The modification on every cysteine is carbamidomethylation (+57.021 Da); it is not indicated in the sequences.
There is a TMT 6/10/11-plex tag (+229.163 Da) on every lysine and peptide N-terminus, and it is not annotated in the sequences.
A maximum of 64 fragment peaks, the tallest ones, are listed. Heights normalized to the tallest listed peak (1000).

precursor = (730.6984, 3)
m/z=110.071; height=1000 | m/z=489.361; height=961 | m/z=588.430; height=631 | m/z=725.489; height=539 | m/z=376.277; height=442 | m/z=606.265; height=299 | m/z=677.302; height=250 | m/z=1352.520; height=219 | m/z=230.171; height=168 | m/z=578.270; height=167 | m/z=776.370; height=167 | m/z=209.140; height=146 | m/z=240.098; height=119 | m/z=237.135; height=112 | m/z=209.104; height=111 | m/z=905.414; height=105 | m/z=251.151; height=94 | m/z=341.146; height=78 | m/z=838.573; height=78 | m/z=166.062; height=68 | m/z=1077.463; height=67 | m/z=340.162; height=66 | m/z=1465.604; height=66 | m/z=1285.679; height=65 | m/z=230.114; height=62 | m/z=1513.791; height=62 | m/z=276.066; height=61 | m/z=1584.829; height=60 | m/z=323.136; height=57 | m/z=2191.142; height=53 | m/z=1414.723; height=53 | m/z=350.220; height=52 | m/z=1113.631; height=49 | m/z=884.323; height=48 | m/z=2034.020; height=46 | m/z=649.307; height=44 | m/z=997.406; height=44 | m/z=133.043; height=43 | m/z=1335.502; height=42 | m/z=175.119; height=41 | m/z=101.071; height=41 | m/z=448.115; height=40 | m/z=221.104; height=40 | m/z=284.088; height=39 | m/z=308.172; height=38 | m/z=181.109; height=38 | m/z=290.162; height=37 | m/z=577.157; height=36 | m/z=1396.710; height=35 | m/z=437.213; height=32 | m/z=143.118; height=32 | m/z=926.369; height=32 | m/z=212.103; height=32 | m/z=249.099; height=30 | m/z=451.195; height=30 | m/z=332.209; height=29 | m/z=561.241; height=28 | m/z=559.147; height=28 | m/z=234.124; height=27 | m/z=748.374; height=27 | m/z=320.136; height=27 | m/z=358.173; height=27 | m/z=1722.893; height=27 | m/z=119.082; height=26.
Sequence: NGGNCVMDMYMRRK
Assignment confidence: 0.60
Ion assignments: 376.277 is y(1) | 230.171 is whole tag | 1077.463 is b(8) | 1113.631 is y(6) | 133.043 is Imm-C(cam)

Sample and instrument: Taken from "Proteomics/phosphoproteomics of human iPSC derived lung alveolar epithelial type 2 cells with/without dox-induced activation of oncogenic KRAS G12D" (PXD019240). Sample origin: Homo sapiens. The sample: strain: iPSC line with NKX2-1 GFP and SFTPC tdTomato reporters; material: iPSC-derived alveolar epithelial type 2 cells; genotype: doxycycline-inducible KRAS G12D in AAVS1; extract: whole proteome; tmt mix: doxycycline vs vehicle. enzyme=trypsin. Analysis was carried out on Q Exactive HF-X. Multiply charged fragments may be listed at their singly charged m/z, since the data were charge-deconvoluted.